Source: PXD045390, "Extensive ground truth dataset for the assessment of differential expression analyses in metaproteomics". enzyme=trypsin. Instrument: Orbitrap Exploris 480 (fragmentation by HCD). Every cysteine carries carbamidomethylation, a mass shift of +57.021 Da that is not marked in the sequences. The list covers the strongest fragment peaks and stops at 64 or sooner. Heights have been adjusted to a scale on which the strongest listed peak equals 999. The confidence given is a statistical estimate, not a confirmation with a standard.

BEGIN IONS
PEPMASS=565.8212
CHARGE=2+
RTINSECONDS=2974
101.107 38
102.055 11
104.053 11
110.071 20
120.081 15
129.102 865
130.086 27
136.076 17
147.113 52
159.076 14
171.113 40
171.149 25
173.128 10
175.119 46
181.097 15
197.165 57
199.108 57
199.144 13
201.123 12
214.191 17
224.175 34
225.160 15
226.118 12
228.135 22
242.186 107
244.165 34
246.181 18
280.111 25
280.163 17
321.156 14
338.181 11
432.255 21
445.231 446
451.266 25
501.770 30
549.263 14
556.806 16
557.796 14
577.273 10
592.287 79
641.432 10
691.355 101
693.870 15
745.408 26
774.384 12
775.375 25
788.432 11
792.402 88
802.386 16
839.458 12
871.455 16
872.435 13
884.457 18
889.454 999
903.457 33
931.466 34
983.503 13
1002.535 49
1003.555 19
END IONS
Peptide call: KIPTVCGSLR
Estimated probability: 0.99
PTMs: only the fixed ones | Intensity explained: 59% | Bonds covered: 7 of 9 | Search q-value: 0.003 | Observed mass: 1129.628 Da | Residues the ladder does not order: G7-L9
Ions assigned:
101.11 → a1
171.11 → PT-CO internal
173.13 → TV-CO internal
175.12 → y1
181.10 → PT-H2O internal
199.11 → PT internal
201.12 → TV internal
214.19 → a2
224.18 → b2-H2O
225.16 → b2-NH3
242.19 → b2
432.26 → y4
445.23 → y8++
501.77 → y9++
592.29 → y5
691.36 → y6
774.38 → y7-H2O
775.38 → y7-NH3
792.40 → y7
872.44 → y8-NH3
889.45 → y8
1002.54 → y9